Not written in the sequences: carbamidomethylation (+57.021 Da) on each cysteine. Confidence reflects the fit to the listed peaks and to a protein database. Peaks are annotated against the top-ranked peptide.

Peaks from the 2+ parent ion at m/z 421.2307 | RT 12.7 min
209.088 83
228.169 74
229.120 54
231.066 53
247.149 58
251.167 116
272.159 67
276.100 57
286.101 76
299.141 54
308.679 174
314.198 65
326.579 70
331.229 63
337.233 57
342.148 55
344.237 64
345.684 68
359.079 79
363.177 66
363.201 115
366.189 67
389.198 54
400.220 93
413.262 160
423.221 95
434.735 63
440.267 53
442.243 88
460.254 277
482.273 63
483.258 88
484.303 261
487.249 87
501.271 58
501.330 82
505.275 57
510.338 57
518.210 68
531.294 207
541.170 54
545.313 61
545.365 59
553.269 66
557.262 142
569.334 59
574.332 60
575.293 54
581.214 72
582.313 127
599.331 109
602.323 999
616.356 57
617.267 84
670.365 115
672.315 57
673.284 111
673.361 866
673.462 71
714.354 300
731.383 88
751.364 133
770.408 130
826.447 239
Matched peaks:
y3: 363.201
y4: 460.254
y5: 531.294
y6: 602.323
y7: 673.361
y8: 770.408
y4-H2O: 442.243
Peptide call: APAAAPSTR
Conf.: almost certain, 99%
Calculated monoisotopic mass: 840.4454 Da | Precursor error: +1.8 ppm | Share of listed intensity explained: 35% | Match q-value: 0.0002 | From protein: Conserved hypothetical cytosolic protein (CCNA_00380, A0A0H3C5R2) | Species: Caulobacter vibrioides

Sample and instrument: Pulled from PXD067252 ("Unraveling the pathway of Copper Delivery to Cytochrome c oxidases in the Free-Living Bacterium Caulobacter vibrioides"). Organism: Caulobacter vibrioides NA1000. Conditions of this sample: strain: NA1000; material: whole cells. Proteins were digested with trypsin. MS/MS acquired on timsTOF Pro.